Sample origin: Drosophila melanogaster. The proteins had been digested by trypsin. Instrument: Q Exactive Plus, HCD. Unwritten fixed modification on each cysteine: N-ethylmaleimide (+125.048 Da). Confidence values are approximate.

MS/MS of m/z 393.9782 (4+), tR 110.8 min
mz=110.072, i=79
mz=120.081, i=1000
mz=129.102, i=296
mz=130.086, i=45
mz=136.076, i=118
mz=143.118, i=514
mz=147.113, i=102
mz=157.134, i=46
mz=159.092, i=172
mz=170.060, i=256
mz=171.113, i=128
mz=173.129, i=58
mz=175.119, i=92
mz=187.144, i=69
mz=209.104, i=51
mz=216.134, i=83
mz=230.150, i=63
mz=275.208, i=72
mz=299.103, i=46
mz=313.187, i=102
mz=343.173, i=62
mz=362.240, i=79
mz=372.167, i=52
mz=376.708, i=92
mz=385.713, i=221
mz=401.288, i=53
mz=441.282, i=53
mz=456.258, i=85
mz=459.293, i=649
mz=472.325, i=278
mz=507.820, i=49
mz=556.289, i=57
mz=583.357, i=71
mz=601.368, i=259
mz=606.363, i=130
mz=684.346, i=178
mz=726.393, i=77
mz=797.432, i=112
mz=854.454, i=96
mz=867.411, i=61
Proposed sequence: AVYAHALQIFPSKK
Reliability: very high, 99%
PTMs: none
Molecular formula: C75H117N19O18
Error: +0.8 ppm
Intensity explained: 62%
Bonds covered: 8 of 13
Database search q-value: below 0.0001
From protein: Pre-mRNA-processing factor 6 (Prp6, Q9VVU6)
Protein's organism: Drosophila melanogaster
Measured neutral mass: 1571.884 Da
Stretches of unproven order: A1-V2, Y3-L7
Ions assigned: 110.07 (H immonium), 120.08 (F immonium), 129.10 (y1-H2O), 130.09 (y1-NH3), 136.08 (Y immonium), 143.12 (a2), 147.11 (y1), 171.11 (b2), 209.10 (internal AH), 216.13 (internal SK), 230.15 (y4++), 275.21 (y2), 313.19 (internal ALQ), 362.24 (y3), 372.17 (internal YAH), 441.28 (y4-H2O), 459.29 (y4), 606.36 (y5), 726.39 (b7), 854.45 (b8)